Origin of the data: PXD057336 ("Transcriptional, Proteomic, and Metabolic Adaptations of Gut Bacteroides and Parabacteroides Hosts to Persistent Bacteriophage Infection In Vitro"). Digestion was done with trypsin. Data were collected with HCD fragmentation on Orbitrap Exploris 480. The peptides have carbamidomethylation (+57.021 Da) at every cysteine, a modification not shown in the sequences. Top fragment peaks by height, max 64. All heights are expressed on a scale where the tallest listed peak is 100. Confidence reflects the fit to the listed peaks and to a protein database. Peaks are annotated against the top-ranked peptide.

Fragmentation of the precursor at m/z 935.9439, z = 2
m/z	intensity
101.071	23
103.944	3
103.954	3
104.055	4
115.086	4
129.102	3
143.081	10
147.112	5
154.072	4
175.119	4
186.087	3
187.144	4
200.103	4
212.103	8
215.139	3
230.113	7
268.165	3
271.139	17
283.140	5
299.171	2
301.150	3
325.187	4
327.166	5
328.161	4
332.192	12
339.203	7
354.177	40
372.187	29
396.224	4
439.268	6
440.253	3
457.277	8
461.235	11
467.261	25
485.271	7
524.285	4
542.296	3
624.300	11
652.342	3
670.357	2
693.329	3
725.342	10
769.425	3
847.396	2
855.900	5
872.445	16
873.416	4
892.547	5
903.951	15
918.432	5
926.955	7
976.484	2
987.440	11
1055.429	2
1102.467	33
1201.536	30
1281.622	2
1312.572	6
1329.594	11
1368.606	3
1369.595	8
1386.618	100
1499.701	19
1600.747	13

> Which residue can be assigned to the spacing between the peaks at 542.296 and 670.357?
The gap equals 128.061 and corresponds to glutamine (Q), which has a residue mass of 128.059.

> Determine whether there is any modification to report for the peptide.
No, there is none to report.

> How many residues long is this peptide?
17 residues in total.

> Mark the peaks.
y12: 1386.618
b4-H2O: 354.177
y9: 1102.467
y10: 1201.536
b4: 372.187
b5-H2O: 467.261
Imm-Q: 101.071
y13: 1499.701
b3: 271.139
y14: 1600.747
y3: 332.192
y11: 1329.594
y4: 461.235
y8: 987.440
y5: 624.300
y6: 725.342
b2: 143.081
a5: 457.277
y12-NH3: 1369.595
QT-H2O internal: 212.103
QT internal: 230.113
b5: 485.271
y11-NH3: 1312.572
y15-H2O^2: 855.900
y1: 147.112
AQT-H2O internal: 283.140
AQ internal: 200.103
TI-CO internal: 187.144
a2: 115.086
b6-H2O: 524.285
TI internal: 215.139
y1-H2O: 129.102
b6: 542.296
GQ internal: 186.087
b8: 769.425
b7-H2O: 652.342
y12-H2O: 1368.606
AQT internal: 301.150
b7: 670.357
IGQ internal: 299.171

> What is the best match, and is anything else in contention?
AAQTIGQVDDFTYEGQK, near certain, 99%

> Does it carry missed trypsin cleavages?
Count: 0.

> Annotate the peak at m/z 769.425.
The peak at m/z 769.425 belongs to b8, i.e. the first 8 residues (AAQTIGQV), charge 1+.

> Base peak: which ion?
That's y12 at m/z 1386.618, in other words the last 12 residues (GQVDDFTYEGQK), charge 1+.